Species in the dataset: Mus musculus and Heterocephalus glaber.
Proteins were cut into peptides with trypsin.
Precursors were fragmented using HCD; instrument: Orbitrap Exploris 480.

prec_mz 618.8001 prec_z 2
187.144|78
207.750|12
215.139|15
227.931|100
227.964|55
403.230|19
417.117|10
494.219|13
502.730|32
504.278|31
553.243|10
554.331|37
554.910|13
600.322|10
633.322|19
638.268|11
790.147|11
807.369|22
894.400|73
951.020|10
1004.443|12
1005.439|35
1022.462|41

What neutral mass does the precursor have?
By the relation M = (m/z − 1.00728) × 2, M is 1235.586 Da.

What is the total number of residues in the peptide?
Length: 11 residues.

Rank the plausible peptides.
TLQSC(pam)ETGQAK (prob. 90%)

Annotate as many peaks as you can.
187.144 -> a2 | 215.139 -> b2 | 403.230 -> y4 | 502.730 -> y9-H2O++ | 504.278 -> y5 | 633.322 -> y6 | 807.369 -> y7 | 894.400 -> y8 | 1004.443 -> y9-H2O | 1005.439 -> y9-NH3 | 1022.462 -> y9

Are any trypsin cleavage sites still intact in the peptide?
Missed cleavages: none.